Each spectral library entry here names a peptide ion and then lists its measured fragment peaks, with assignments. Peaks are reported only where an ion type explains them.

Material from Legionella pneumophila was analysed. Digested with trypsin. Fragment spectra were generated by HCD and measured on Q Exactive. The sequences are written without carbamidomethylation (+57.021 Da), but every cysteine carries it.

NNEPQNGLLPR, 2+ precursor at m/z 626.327
BEGIN PEAKS
101.071 , 72 immonium Q
102.055 , 39 immonium E
175.119 , 91 y1
201.098 , 26 a2
212.067 , 177 b2-17
216.098 , 25 internal-NE-28
226.082 , 64 internal-NE-18
226.118 , 64 internal-PQ
229.093 , 437 b2
244.093 , 100 internal-NE
272.171 , 308 y2
340.125 , 22 b3-18
341.109 , 124 b3-17
358.135 , 234 b3
385.255 , 122 y3
439.248 , 39 y8-17^2+
447.761 , 159 y8^2+
498.340 , 23 y4
555.361 , 97 y5
669.404 , 133 y6
780.435 , 26 y7-17
797.463 , 61 y7
877.488 , 32 y8-17
894.515 , 999 y8
1005.548 , 22 y9-18
1023.559 , 93 y9
END PEAKS
Certainty: very high, 99%

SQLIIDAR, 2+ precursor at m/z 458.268
BEGIN PEAKS
175.119 , 117 y1
188.104 , 44 a2
199.072 , 95 b2-17
216.098 , 999 b2
246.157 , 845 y2
312.156 , 60 b3-17
329.182 , 209 b3
361.184 , 91 y3
474.268 , 294 y4
587.352 , 525 y5
700.437 , 855 y6
811.468 , 72 y7-17
END PEAKS
Certainty: very high, 99%

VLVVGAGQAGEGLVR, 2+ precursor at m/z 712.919
BEGIN PEAKS
129.103 , 28 internal-VG-28
143.118 , 28 internal-GL-28
157.097 , 30 internal-VG
171.113 , 41 internal-GL
171.149 , 145 internal-VV-28
175.119 , 88 y1
185.165 , 321 a2
186.088 , 31 internal-GQ
199.144 , 69 internal-VV
213.160 , 919 b2
228.135 , 55 internal-VGA
256.166 , 62 internal-VVG
270.181 , 27 internal-GLV
274.188 , 40 y2
285.156 , 22 internal-VGAG
312.228 , 544 b3
314.146 , 21 internal-GAGQ
327.203 , 46 internal-VVGA
369.250 , 65 internal-LVVG
383.302 , 48 a4
411.297 , 40 b4
444.294 , 119 y4
507.771 , 26 y11^2+
539.356 , 26 b6
557.305 , 91 y12^2+
573.336 , 28 y5
630.358 , 212 y6
701.395 , 247 y7
829.454 , 102 y8
886.476 , 460 y9
957.513 , 219 y10
997.508 , 33 y11-17
1014.534 , 999 y11
1113.603 , 462 y12
1212.672 , 148 y13
END PEAKS
Certainty: very high, 99%

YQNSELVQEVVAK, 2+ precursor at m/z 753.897
BEGIN PEAKS
101.071 , 88 immonium Q
129.102 , 284 y1-18
130.086 , 52 y1-17
136.076 , 999 immonium Y
147.113 , 113 y1
201.123 , 163 y2-17
218.150 , 167 y2
228.134 , 57 internal-VQ
243.109 , 45 internal-QN
275.102 , 202 b2-17
292.129 , 551 b2
317.218 , 122 y3
357.177 , 68 internal-VQE
389.145 , 45 b3-17
406.172 , 79 b3
416.286 , 89 y4
456.245 , 52 internal-VQEV
545.330 , 68 y5
622.253 , 46 b5
663.351 , 66 y12-18^2+
672.367 , 71 y12^2+
673.391 , 144 y6
772.456 , 202 y7
885.540 , 180 y8
1014.583 , 104 y9
1101.614 , 165 y10
1198.633 , 74 y11-17
1215.658 , 407 y11
END PEAKS
Certainty: very high, 99%

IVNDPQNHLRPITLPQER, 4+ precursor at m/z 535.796
BEGIN PEAKS
175.119 , 113 y1
185.165 , 999 a2
202.082 , 99 internal-ND-28
213.160 , 247 b2
214.118 , 67 internal-VN
226.118 , 111 internal-PQ
230.077 , 179 internal-ND
265.140 , 63 y4^2+
329.145 , 81 internal-VND
529.273 , 210 y4
555.326 , 93 y9^2+
566.984 , 538 y14^3+
605.326 , 77 y15^3+
611.867 , 99 y10^2+
643.340 , 123 y16^3+
676.364 , 102 y17^3+
680.397 , 135 y11^2+
737.418 , 258 y12^2+
743.404 , 66 y6
801.448 , 114 y13^2+
841.462 , 61 y14-17^2+
849.974 , 694 y14^2+
907.487 , 91 y15^2+
953.541 , 161 y8
END PEAKS
Certainty: very high, 99%